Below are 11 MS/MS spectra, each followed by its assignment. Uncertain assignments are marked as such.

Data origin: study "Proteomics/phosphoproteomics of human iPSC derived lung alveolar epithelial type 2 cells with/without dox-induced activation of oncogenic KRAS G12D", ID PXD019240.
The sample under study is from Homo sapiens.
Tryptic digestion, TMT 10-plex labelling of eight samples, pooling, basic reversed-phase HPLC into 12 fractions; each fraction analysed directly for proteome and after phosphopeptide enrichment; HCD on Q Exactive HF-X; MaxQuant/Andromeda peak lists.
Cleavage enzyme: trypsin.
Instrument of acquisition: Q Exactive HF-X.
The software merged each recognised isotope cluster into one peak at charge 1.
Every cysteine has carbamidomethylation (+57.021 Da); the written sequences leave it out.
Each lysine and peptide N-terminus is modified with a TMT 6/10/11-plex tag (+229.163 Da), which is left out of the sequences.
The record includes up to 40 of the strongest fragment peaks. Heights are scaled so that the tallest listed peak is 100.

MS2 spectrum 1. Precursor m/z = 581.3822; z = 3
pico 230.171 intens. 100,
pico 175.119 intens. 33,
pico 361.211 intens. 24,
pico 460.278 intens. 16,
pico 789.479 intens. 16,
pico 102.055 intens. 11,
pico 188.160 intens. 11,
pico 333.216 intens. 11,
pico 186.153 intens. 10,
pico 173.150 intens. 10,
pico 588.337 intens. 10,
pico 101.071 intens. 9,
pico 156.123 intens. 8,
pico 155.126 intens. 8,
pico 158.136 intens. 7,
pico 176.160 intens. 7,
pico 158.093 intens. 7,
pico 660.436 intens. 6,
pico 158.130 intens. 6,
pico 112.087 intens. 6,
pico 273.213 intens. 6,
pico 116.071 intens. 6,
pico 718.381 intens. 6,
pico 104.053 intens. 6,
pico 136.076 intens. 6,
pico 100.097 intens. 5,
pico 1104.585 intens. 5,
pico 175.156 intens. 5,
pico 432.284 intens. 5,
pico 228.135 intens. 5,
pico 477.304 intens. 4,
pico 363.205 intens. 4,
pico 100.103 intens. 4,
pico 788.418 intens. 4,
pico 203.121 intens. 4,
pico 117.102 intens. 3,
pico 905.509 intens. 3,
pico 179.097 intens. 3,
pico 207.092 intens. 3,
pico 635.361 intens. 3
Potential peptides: unknown

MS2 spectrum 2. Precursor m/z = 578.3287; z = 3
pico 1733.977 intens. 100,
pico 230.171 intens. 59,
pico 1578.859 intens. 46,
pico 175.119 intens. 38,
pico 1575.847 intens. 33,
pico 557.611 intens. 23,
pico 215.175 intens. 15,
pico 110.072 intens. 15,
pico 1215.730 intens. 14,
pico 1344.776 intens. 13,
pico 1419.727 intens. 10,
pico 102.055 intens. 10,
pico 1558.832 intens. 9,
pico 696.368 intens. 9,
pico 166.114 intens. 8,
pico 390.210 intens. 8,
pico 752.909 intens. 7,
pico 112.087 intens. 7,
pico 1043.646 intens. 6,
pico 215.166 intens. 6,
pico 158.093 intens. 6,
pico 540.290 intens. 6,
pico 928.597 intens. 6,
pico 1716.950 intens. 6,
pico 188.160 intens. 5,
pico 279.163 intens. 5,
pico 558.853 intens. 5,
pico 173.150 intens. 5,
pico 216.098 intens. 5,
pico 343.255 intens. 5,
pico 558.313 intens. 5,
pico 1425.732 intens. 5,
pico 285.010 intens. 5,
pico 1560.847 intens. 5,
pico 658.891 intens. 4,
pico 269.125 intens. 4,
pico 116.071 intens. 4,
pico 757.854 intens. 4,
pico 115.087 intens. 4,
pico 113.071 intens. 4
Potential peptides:
- INNKNTAESQR [favoured, 65%]
Identified fragments:
  102.055 immonium E
  112.087 immonium R-NH3
  158.093 y1-NH3+
  175.119 y1+
  230.171 tag ion
  343.255 b1+
  390.210 y3+
  928.597 b4+

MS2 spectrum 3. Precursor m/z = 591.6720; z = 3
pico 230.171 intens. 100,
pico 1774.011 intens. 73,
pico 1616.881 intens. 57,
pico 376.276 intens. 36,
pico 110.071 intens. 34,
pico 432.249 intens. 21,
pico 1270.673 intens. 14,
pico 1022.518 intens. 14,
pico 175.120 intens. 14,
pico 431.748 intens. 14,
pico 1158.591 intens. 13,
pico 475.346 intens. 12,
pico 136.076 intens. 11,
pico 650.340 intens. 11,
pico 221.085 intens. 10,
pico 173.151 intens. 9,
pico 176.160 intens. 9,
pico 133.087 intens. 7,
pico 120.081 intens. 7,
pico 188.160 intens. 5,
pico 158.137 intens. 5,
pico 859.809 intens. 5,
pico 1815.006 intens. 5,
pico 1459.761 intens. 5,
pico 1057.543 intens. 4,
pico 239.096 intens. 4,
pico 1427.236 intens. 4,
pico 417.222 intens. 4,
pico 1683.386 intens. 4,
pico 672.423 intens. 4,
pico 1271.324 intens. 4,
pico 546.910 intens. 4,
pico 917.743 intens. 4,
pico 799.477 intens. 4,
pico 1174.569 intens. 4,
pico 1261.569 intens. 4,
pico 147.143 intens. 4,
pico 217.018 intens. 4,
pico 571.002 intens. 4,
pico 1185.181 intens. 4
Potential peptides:
- CKDCYLVK [favoured, 75%]
Identified fragments:
  136.076 immonium Y
  230.171 tag ion
  376.276 y1+
  431.748 b3++
  475.346 y2+
  1022.518 b4+

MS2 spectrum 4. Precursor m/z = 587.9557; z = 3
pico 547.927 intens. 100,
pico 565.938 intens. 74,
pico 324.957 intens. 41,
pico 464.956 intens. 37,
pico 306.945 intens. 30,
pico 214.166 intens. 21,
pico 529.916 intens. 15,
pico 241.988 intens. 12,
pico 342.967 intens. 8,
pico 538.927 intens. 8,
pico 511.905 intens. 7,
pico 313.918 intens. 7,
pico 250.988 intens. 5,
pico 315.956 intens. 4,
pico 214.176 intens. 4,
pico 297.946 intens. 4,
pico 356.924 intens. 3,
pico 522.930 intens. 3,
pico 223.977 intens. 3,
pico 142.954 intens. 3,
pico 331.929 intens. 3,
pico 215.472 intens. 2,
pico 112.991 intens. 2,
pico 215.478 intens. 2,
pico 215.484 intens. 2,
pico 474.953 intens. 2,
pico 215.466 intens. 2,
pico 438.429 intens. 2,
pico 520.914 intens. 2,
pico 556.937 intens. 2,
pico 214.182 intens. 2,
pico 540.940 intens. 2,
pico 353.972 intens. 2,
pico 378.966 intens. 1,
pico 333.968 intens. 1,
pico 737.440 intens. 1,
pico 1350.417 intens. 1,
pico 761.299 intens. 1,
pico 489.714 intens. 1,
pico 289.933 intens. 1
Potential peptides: not identified

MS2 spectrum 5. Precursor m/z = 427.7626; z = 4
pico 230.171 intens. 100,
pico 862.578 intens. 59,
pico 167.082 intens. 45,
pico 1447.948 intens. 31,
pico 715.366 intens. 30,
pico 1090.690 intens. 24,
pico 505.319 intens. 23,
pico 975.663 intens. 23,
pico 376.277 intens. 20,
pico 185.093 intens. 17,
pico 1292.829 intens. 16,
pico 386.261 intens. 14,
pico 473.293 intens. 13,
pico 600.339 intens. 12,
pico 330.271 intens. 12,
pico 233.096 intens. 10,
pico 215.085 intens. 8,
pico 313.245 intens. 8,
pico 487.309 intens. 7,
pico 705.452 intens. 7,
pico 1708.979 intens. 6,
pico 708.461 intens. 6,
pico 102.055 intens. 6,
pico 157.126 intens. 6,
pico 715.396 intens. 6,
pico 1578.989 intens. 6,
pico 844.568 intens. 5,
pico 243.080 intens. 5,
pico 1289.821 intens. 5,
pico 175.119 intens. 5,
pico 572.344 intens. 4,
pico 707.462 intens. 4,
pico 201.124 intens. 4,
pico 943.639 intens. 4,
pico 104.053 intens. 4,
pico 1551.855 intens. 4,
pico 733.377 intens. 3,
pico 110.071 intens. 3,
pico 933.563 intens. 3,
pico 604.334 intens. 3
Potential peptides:
- M[+15.9949]LENLKEK [favoured, 70%]
Identified fragments:
  102.055 immonium E
  104.053 immonium M
  230.171 tag ion
  376.277 y1+
  487.309 y2-H2O+
  505.319 y2+
  715.366 b4-H2O+
  733.377 b4+
  844.568 y3-H2O+
  862.578 y3+
  975.663 y4+

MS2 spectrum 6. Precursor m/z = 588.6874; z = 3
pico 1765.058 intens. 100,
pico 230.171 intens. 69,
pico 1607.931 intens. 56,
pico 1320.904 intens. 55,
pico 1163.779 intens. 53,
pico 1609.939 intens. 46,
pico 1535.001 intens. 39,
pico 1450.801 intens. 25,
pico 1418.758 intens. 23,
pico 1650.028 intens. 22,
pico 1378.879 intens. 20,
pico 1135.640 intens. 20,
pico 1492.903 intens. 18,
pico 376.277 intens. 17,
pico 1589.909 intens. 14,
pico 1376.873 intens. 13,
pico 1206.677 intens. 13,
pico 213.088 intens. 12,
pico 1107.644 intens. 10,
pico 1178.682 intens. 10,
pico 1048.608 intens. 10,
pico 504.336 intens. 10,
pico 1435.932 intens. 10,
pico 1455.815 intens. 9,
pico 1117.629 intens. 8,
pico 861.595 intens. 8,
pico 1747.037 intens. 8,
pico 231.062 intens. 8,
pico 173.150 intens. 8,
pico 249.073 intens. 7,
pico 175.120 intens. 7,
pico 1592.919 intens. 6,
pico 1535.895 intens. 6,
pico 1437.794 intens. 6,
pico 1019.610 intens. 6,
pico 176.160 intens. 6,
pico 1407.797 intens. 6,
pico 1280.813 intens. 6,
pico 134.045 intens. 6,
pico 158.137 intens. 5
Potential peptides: no peptide assigned

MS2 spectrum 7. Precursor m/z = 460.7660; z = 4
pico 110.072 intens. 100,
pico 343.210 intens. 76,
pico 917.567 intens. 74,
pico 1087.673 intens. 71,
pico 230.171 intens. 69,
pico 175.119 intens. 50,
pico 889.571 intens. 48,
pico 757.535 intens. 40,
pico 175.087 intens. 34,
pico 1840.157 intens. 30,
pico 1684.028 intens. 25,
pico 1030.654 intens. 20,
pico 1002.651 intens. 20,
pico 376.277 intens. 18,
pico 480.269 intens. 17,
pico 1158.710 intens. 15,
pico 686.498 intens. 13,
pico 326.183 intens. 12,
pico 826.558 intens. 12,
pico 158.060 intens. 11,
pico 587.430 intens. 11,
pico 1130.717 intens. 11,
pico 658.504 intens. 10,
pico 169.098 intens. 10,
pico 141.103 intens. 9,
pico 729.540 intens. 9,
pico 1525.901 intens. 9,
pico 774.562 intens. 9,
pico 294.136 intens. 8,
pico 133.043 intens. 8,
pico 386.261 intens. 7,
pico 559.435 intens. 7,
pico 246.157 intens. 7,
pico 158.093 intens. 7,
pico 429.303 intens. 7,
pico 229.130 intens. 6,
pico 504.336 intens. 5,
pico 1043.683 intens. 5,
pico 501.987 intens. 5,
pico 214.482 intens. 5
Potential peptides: unidentified

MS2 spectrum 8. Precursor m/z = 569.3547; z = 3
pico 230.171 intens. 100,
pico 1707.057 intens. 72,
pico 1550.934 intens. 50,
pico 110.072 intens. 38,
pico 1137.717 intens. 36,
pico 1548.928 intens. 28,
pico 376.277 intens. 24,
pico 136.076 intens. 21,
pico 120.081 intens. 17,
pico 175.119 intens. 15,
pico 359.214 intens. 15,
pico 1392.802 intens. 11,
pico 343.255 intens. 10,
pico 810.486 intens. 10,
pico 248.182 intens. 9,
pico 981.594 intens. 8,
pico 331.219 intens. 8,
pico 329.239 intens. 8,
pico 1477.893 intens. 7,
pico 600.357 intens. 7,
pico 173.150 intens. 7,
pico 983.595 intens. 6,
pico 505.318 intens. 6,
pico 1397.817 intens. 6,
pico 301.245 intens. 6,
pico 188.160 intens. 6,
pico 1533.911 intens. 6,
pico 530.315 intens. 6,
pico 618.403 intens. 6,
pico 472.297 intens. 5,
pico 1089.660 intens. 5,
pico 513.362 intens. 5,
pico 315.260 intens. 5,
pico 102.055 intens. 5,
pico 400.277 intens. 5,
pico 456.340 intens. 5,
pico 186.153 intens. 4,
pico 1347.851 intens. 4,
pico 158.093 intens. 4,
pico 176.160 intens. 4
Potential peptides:
- ELQMKLEK [probable, 90%]
Identified fragments:
  102.055 immonium E
  230.171 tag ion
  331.219 a1+
  359.214 b1+
  376.277 y1+
  472.297 b2+
  505.318 y2+
  600.357 b3+
  618.403 y3+
  1347.851 y7+

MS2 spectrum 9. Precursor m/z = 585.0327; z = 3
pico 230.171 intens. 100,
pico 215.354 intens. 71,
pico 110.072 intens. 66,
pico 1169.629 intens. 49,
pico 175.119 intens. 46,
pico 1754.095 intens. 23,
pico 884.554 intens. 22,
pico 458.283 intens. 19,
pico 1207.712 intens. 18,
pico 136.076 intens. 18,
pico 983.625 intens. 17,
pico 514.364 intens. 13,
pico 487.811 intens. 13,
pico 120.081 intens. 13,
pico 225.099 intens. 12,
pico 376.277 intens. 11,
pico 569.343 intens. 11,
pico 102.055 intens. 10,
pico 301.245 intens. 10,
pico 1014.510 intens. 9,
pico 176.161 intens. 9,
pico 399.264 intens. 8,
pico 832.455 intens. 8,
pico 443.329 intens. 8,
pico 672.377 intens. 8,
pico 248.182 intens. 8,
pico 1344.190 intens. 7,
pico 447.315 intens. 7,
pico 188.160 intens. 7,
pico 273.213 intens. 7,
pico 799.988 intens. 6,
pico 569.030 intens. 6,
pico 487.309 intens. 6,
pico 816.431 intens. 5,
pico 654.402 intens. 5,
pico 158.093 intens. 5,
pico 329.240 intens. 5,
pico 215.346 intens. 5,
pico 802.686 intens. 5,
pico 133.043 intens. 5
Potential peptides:
- SVKAEYAVAK [favoured, 65%]
Identified fragments:
  102.055 immonium E
  136.076 immonium Y
  230.171 tag ion
  376.277 y1+
  447.315 y2+
  487.309 b5++
  1207.712 b7+

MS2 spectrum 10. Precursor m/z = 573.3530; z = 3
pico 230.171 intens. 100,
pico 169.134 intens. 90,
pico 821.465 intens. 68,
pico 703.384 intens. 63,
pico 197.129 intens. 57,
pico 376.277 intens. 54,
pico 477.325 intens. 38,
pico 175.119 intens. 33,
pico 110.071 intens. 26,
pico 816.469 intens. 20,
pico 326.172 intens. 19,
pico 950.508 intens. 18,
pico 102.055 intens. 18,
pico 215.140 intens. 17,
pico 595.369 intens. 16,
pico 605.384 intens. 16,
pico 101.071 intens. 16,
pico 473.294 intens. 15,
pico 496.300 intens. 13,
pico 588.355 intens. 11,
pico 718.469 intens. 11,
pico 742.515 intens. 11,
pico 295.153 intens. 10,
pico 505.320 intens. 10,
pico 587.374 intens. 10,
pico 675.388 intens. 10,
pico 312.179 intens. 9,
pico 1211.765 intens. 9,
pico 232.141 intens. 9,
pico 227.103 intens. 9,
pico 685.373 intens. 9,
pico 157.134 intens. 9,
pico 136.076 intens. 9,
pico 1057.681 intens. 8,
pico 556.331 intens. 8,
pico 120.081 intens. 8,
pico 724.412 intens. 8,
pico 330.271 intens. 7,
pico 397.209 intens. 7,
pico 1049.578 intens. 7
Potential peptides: unidentified

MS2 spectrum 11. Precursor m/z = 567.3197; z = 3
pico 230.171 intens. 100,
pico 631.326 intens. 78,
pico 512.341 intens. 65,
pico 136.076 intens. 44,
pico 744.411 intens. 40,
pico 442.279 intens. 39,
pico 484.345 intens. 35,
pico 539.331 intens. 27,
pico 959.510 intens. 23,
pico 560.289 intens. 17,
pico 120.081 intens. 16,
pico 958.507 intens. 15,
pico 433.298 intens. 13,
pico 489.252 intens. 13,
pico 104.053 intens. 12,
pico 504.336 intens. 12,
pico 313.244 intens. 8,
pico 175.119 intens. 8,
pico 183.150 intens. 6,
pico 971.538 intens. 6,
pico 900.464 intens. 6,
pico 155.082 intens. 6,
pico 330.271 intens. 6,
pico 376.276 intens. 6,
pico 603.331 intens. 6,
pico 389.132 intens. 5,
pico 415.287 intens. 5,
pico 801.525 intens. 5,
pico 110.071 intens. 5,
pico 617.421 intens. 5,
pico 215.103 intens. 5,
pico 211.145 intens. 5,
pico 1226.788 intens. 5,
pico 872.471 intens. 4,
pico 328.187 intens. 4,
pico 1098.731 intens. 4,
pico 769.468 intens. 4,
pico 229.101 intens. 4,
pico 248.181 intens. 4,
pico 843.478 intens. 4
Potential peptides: none found